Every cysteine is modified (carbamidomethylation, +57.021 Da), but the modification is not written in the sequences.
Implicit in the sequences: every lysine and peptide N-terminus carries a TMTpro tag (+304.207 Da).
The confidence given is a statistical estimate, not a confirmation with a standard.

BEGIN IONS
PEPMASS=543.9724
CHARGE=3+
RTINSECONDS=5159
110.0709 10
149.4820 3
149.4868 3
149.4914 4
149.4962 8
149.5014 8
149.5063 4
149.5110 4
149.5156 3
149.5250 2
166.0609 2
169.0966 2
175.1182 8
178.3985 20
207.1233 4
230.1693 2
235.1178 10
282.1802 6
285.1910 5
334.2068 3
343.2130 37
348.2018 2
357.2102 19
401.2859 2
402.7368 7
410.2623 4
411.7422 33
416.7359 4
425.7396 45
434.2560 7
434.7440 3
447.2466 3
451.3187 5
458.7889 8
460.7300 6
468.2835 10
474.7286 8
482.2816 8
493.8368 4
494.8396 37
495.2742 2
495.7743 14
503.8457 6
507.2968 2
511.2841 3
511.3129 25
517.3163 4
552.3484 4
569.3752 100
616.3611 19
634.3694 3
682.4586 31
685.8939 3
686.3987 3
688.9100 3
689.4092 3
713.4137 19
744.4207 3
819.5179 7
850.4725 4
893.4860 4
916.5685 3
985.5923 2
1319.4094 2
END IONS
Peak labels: 175.1182: y(1), 401.2859: y(3), 569.3752: y(5), 285.1910: y(5) 2+, 682.4586: y(6), 819.5179: y(7), 410.2623: y(7) 2+, 916.5685: y(8), 458.7889: y(8) 2+, 434.2560: b(1), 474.7286: b(5) 2+, 552.3484: y(5)-NH3, 985.5923: y(9)-H3PO4, 616.3611: b(3)-H3PO4, 713.4137: b(4)-H3PO4, 850.4725: b(5)-H3PO4, 425.7396: b(5)-H3PO4 2+, 482.2816: b(6)-H3PO4 2+, 511.3129: p-H3PO4 3+, 169.0966: internal-PA, 207.1233: internal-PH-CO, 235.1178: internal-PH, 282.1802: internal-LPA, 348.2018: internal-PHL, 110.0709: imm. H
Sequences that fit: {"ELS[Phospho]PHLPALIR": 0.99}
Theoretical neutral mass: 1628.8976 Da
Explained intensity: 55%
Bonds covered: 7 of 10
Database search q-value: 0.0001
Source protein: Ski oncogene (SKI, P12755)
Protein's organism: Homo sapiens
Neutral mass: 1628.895 Da
Order not shown by the fragments: L2-S3, P7-A8

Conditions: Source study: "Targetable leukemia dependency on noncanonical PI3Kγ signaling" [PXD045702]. The analysed material came from Homo sapiens. Urea lysis, reduction/alkylation, LysC/trypsin digestion, TMTpro-18plex labelling, Fe-NTA phosphopeptide enrichment (mini-phos), StageTip desalting; nanoLC on Accucore C18 column, Orbitrap Fusion Lumos with FAIMSpro, high-resolution MS2. Experimental condition: extract: phosphopeptide enrichment (Fe-NTA). Proteins were proteolysed with trypsin. Which instrument and fragmentation? Orbitrap Fusion Lumos and HCD.